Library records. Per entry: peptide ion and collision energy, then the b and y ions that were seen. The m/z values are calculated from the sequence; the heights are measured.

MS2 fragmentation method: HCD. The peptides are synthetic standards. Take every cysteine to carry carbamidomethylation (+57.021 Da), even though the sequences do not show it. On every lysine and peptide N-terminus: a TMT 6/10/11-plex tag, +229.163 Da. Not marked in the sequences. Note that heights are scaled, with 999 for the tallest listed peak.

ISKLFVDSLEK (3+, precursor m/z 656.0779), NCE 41
343.254 280 b(1)+
376.276 529 y(1)+
394.276 310 b(3)++
430.286 120 b(2)+
450.818 410 b(4)++
505.318 350 y(2)+
524.352 559 b(5)++
573.886 160 b(6)++
618.402 160 y(3)+
631.400 999 b(7)++
674.916 290 b(8)++
705.434 809 y(4)+
731.458 80 b(9)++
768.974 40 y(9)++
787.544 70 b(3)+
795.979 110 b(10)++
812.490 210 y(10)++
820.461 430 y(5)+
900.628 70 b(4)+
919.530 350 y(6)+
1047.697 70 b(5)+
1066.598 230 y(7)+
1146.765 30 b(6)+
1179.682 130 y(8)+
1261.792 110 b(7)+
1348.824 40 b(8)+
1461.908 10 b(9)+
1590.951 20 b(10)+

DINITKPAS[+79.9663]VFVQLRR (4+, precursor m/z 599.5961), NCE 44
166.114 10 y(2)++
175.119 999 y(1)+
222.656 50 y(3)++
331.220 40 y(2)+
336.219 140 y(5)++
345.197 490 b(1)+
409.753 90 y(6)++
444.304 70 y(3)+
458.281 270 b(2)+
572.363 999 y(4)+
620.887 10 b(7)++
656.405 40 b(8)++
671.431 60 y(5)+
684.396 20 y(15)+++
685.408 160 b(4)+
786.456 100 b(5)+
818.500 30 y(6)+

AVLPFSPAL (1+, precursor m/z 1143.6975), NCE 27
300.192 80 y(3)+
301.207 50 b(1)+
387.224 60 y(4)+
400.276 210 b(2)+
513.360 999 b(3)+
631.345 230 y(6)+
744.429 110 y(7)+
757.481 200 b(5)+
844.513 539 b(6)+
1012.603 130 b(8)+

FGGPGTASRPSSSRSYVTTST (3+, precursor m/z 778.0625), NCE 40
120.066 260 y(1)+
207.098 440 y(2)+
308.145 40 y(3)+
377.239 539 b(1)+
434.260 360 b(2)+
491.282 999 b(3)+
508.261 20 y(5)+
530.790 280 b(9)++
588.334 30 b(4)+
622.833 50 b(11)++
645.356 470 b(5)+
666.349 60 b(12)++
709.865 120 b(13)++
746.403 380 b(6)+
758.374 100 y(14)++
787.915 50 b(14)++
793.892 30 y(15)++
817.441 170 b(7)+
912.963 50 b(16)++
914.458 50 y(8)+
949.964 40 y(19)++
978.474 80 y(20)++
1001.490 60 y(9)+
1088.522 350 y(10)+
1272.607 300 y(12)+